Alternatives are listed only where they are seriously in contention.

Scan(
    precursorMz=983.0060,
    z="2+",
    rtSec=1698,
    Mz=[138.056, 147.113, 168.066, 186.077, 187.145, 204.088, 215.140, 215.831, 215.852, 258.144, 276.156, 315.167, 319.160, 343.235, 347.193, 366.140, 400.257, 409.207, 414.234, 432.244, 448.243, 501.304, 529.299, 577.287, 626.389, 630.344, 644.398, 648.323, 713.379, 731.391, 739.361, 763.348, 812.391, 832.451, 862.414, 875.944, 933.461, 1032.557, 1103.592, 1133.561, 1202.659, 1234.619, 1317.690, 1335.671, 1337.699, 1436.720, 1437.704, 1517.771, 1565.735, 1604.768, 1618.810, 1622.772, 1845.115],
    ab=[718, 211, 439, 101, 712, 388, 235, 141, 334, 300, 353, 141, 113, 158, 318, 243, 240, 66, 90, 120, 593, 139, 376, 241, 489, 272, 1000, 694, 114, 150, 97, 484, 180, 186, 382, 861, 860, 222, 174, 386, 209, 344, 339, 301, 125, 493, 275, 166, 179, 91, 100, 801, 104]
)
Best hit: TLKGETTTK[Lactyl]AVDAETAEK (prob. 75%)
Neutral mass: 1963.997 Da
Matched peaks: y1 at 147.113, a2 at 187.145, b2 at 215.140, y2-H2O at 258.144, y2 at 276.156, internal KGE at 315.167, b3 at 343.235, y3 at 347.193, b4 at 400.257, y4 at 448.243, a5 at 501.304, b5 at 529.299, y5 at 577.287, b6 at 630.344, y6 at 648.323, b7-H2O at 713.379, b7 at 731.391, y7 at 763.348, b8 at 832.451, y8 at 862.414, y16 2+ at 875.944, y9 at 933.461, b9 at 1032.557, b10 at 1103.592, y10 at 1133.561, b11 at 1202.659, y11 at 1234.619, b12 at 1317.690, y12 at 1335.671, y13 at 1436.720, b14 at 1517.771, y14 at 1565.735, y15-H2O at 1604.768, b15 at 1618.810, y15 at 1622.772

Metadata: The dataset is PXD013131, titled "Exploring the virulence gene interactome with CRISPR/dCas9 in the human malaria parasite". The sample was prepared from Plasmodium falciparum 3D7. Recorded for this sample: strain: 3D7. Digestion of the proteins employed trypsin. Spectra from Q Exactive HF-X, fragmentation method HCD.